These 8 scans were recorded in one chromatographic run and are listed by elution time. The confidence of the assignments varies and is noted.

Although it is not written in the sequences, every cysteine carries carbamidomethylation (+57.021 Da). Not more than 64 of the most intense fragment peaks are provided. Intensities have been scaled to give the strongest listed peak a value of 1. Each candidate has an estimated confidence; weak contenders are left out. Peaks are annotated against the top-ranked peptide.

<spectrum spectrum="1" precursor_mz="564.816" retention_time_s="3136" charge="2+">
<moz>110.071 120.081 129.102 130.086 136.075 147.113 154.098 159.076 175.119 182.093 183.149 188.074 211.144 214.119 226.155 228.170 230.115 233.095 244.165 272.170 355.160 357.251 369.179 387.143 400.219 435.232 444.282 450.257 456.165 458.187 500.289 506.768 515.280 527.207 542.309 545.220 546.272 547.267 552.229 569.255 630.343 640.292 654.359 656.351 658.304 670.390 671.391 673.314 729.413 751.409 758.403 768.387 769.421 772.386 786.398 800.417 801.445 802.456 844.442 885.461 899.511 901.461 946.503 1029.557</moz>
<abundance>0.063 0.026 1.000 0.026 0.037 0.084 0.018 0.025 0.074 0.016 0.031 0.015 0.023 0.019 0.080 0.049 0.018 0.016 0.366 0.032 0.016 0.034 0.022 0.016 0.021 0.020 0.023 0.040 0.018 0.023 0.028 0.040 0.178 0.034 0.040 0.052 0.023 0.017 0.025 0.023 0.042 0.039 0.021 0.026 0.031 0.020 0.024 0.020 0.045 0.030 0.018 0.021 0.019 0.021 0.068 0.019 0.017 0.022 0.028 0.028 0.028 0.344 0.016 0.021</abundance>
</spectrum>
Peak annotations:
* 147.11 = y1+ +K
* 244.17 = y2+ +P
* 357.25 = y3+ +L
* 444.28 = y4+ +S
* 630.34 = y6+ +DA
* 729.41 = y7+ +V
* 844.44 = y8+ +D
* 901.46 = y9+ +G
* 1029.56 = y10+ +K
* 515.28 = y10++
* 228.17 = b2+ +VK
* 400.22 = b4+ +GD
* 772.39 = b8+
* 885.46 = b9+ +L
* 129.10 = y1-H2O+
* 130.09 = y1-NH3+
* 226.16 = y2-H2O+
* 506.77 = y10-NH3++
* 211.14 = b2-NH3+
Plausible peptides:
  VKGDVDASLPK - 99%

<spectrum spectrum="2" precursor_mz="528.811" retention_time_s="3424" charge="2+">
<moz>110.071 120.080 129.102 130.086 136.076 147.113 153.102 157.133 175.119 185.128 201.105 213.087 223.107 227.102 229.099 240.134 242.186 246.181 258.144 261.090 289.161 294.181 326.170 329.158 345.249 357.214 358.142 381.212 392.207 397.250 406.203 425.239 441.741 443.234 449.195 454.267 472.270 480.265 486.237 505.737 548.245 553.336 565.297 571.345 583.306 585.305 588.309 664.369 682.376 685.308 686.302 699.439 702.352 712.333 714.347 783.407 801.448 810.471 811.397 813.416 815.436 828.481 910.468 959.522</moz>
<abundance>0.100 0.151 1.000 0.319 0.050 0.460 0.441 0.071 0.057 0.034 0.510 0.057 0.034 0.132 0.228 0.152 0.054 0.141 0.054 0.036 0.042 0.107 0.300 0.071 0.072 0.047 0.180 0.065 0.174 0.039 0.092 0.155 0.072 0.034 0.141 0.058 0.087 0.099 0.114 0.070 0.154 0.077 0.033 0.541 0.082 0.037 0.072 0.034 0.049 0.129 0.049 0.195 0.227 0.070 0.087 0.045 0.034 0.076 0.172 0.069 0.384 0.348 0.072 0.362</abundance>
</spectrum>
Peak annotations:
* 175.12 = y1+ +R
* 289.16 = y2+ +N
* 588.31 = y5+ +GLE
* 702.35 = y6+ +N
* 815.44 = y7+ +I
* 472.27 = y8++ +K
* 242.19 = b2+ +IK
Plausible peptides:
  IKINGLENR - 90%

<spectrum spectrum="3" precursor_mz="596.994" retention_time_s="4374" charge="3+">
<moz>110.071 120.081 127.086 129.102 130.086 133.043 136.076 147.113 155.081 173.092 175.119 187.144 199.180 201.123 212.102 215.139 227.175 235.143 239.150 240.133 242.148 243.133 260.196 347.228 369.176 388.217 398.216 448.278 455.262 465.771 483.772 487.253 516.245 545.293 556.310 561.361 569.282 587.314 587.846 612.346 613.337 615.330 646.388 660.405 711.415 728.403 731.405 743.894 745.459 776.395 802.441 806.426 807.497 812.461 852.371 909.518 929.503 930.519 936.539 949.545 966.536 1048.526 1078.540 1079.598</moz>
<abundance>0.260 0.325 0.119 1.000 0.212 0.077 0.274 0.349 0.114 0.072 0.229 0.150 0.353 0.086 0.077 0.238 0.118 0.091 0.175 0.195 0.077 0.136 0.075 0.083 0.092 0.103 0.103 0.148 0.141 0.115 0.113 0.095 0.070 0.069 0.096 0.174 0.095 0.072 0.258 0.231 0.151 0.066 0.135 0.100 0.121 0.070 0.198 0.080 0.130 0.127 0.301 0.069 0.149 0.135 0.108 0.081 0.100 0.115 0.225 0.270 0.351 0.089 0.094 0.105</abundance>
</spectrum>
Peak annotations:
* 147.11 = y1+ +K
* 260.20 = y2+ +I
* 806.43 = y8+
* 1048.53 = y10+ +NQ
* 173.09 = b2+ +AT
* 129.10 = y1-H2O+
* 130.09 = y1-NH3+
* 743.89 = y14-NH3++
* 155.08 = b2-H2O+
* 110.07 = imm H
Plausible peptides:
  ATIQTLLNQSHHGAGIK - 90%

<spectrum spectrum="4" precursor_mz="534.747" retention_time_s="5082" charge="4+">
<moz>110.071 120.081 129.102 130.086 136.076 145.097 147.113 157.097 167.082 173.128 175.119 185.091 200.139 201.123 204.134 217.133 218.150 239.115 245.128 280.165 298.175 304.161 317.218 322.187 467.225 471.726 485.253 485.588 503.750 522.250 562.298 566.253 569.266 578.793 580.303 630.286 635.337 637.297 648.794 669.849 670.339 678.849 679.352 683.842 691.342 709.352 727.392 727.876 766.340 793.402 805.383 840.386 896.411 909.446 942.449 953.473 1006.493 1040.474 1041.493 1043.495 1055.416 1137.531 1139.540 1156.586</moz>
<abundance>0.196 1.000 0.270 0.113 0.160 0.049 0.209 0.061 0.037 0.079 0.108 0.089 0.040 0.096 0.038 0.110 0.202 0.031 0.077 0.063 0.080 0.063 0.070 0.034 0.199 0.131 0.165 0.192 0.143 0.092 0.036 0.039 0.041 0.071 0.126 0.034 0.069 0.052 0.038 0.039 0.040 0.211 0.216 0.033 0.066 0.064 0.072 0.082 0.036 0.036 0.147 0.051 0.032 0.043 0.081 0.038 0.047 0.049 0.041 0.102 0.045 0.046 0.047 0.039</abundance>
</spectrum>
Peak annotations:
* 175.12 = y1+ +R
* 304.16 = y2+ +E
* 467.23 = y3+ +Y
* 580.30 = y4+ +L
* 709.35 = y5+ +E
* 840.39 = y6+ +M
* 953.47 = y7+ +L
* 322.19 = b3+ +LAH
* 566.25 = b5+ +ED
* 637.30 = b6+ +A
* 766.34 = b7+ +E
* 1055.42 = b9+ +CE
* 648.79 = b11++ +KL
* 562.30 = y4-H2O+
* 691.34 = y5-H2O+
* 110.07 = imm H
* 136.08 = imm Y
Plausible peptides:
  LAHEDAECEKLMELYER - 99%
Further peaks fit a co-eluting peptide: FPSLLTHNENMVAK/3 at m/z 534.28, with y1+ 147.11, y2+ 218.15, b2+ 245.13, y3+ 317.22, y7+ 805.38, y8+ 942.45, y9+ 1043.50

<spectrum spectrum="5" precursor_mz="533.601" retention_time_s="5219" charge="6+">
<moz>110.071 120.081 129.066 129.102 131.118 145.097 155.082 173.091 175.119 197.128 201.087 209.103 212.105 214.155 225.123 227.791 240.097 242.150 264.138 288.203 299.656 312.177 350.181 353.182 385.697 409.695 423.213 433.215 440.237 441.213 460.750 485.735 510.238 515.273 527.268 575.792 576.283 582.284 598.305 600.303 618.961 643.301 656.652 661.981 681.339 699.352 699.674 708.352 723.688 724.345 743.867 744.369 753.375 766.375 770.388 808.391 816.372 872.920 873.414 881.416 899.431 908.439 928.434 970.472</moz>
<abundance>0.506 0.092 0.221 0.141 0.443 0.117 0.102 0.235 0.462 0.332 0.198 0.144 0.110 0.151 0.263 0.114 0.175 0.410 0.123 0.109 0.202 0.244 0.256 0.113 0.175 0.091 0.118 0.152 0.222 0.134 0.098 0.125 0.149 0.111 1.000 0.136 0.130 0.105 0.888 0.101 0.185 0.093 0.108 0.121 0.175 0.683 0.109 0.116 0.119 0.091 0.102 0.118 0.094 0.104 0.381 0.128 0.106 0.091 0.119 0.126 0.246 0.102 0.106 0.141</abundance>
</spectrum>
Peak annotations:
* 175.12 = y1+ +R
* 312.18 = y2+ +H
* 440.24 = y3+ +Q
* 527.27 = y4+ +S
* 264.14 = y4++
* 598.31 = y5+ +A
* 299.66 = y5++
* 699.35 = y6+ +T
* 350.18 = y6++
* 770.39 = y7+ +A
* 385.70 = y7++
* 899.43 = y8+ +E
* 970.47 = y9+ +A
* 485.74 = y9++
* 753.38 = y13++
* 242.15 = b2+ +IQ
* 423.21 = y3-NH3+
* 510.24 = y4-NH3+
* 681.34 = y6-H2O+
* 881.42 = y8-H2O+
* 441.21 = y8-H2O++
* 744.37 = y13-H2O++
* 225.12 = b2-NH3+
* 353.18 = b3-NH3+
* 724.35 = b6-NH3+
* 214.16 = a2+
* 145.10 = int(AT-CO)
* 155.08 = int(AT-H2O)
* 173.09 = int(AT)
* 201.09 = int(EA)
* 209.10 = int(AH)
* 110.07 = imm H
Plausible peptides:
  IQQLEEAHQAETEALRHELAEATASQHR - 90%

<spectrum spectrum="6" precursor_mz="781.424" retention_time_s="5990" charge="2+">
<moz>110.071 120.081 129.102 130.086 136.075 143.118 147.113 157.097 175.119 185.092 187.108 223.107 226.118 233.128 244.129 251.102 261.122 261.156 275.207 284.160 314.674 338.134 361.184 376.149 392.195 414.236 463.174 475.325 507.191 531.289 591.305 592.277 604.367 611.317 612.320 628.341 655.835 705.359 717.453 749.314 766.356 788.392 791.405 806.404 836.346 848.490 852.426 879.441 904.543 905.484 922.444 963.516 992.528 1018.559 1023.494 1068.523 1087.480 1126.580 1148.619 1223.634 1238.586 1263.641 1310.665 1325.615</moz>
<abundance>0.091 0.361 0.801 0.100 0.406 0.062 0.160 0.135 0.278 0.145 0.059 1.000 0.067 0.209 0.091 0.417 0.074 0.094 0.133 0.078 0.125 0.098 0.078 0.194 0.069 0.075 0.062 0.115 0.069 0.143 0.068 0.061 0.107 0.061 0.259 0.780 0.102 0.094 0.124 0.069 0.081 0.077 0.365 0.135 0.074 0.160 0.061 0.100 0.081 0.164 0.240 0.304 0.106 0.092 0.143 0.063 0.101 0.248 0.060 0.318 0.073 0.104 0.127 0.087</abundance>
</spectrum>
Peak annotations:
* 147.11 = y1+ +K
* 261.16 = y2+ +N
* 392.20 = y3+ +M
* 766.36 = y6+ +CTL
* 879.44 = y7+ +L
* 992.53 = y8+ +I
* 1148.62 = y10+ +GV
* 1263.64 = y11+ +D
* 414.24 = b4+
* 129.10 = y1-H2O+
* 130.09 = y1-NH3+
* 244.13 = y2-NH3+
* 143.12 = a2+
Plausible peptides:
  GLKDGVILCTLMNK - 90%
Further peaks fit a co-eluting peptide: SYSPYDMLESIKK/2 at m/z 780.88, with b2+ 251.10, y2+ 275.21, b3+ 338.13, y4+ 475.33, y5+ 604.37, y6+ 717.45, y7+ 848.49, y8+ 963.52, y9+ 1126.58, y10+ 1223.63, y11+ 1310.67

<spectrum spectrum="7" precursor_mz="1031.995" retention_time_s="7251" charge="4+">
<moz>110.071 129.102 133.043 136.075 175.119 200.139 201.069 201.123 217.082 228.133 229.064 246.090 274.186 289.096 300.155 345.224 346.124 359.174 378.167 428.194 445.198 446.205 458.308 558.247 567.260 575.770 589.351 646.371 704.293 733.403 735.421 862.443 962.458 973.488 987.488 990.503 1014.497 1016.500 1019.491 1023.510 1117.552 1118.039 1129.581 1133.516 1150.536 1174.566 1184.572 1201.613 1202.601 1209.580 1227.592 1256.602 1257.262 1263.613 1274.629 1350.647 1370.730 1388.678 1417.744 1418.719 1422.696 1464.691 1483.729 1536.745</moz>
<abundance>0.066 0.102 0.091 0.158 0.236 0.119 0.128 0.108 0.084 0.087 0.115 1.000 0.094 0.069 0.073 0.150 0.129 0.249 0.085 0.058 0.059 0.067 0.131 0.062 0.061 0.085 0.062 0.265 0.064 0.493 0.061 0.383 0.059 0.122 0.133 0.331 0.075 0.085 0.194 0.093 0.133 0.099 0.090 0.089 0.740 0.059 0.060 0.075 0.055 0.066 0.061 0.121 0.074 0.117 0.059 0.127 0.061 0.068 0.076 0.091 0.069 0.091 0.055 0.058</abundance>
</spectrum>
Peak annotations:
* 175.12 = y1+ +R
* 274.19 = y2+ +V
* 345.22 = y3+ +A
* 458.31 = y4+ +L
* 589.35 = y5+ +M
* 646.37 = y6+ +G
* 733.40 = y7+ +S
* 862.44 = y8+ +E
* 990.50 = y9+ +Q
* 1150.54 = y10+ +C
* 575.77 = y10++
* 1263.61 = y11+ +I
* 1350.65 = y12+ +S
* 1464.69 = y13+ +N
* 246.09 = b2+ +MN
* 359.17 = b3+ +L
* 446.21 = b4+ +S
* 704.29 = b6+ +EE
* 1133.52 = y10-NH3+
* 567.26 = y10-NH3++
* 229.06 = b2-NH3+
* 428.19 = b4-H2O+
* 200.14 = int(NL-CO)
* 201.12 = int(LS)
* 217.08 = int(SE)
* 228.13 = int(NL)
* 289.10 = int(CQ)
* 300.16 = int(ADI)
* 346.12 = int(SEE)
* 378.17 = int(DYV)
* 133.04 = imm C(cam)
* 136.08 = imm Y
Plausible peptides:
  MNLSEEVDLEDYVARPDKISGADINSICQESGMLAVR - 90%

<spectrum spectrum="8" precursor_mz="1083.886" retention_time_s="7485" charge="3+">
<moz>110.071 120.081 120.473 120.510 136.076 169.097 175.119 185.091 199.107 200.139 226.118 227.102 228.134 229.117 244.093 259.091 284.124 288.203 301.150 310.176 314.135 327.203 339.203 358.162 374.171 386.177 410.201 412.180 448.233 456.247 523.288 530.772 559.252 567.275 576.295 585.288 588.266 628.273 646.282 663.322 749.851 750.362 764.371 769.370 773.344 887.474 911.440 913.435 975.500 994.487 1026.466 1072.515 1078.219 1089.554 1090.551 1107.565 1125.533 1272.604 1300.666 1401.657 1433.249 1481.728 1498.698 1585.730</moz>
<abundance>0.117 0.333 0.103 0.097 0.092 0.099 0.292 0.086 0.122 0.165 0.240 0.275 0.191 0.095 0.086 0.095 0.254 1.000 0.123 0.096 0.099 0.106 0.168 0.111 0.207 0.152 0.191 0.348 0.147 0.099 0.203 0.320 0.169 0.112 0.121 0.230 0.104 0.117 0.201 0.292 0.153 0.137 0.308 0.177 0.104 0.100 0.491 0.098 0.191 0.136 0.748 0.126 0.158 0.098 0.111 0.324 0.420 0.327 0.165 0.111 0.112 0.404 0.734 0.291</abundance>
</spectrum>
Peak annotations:
* 175.12 = y1+ +R
* 288.20 = y2+ +L
* 530.77 = y9++
* 975.50 = y17++
* 386.18 = b3+ +RND
* 887.47 = b7+
* 1300.67 = b11+
* 1481.73 = b26++
* 1078.22 = p-NH3+++
* 358.16 = int(EDL)
* 120.08 = imm F
* 136.08 = imm Y
Plausible peptides:
  RNDFQLIGIQDGYLSLLQDSGEVREDLR - 60%
  something unlisted - 40%
Further peaks fit a co-eluting peptide: QVVEEPSPQLPADQFSPEFVDFTSQCLR/3 at m/z 1084.18, with b2+ 228.13, b3+ 327.20, y3+ 448.23, b4+ 456.25, y4+ 576.30, b5+ 585.29, y5+ 663.32, y6+ 764.37, b7+ 769.37, y7+ 911.44, b9+ 994.49, y8+ 1026.47, b10+ 1107.57, y9+ 1125.53, y10+ 1272.60, y12+ 1498.70, y13+ 1585.73

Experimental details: Organism(s): Mus musculus. The enzyme used for digestion was trypsin. Acquired on Orbitrap Exploris 480 with HCD.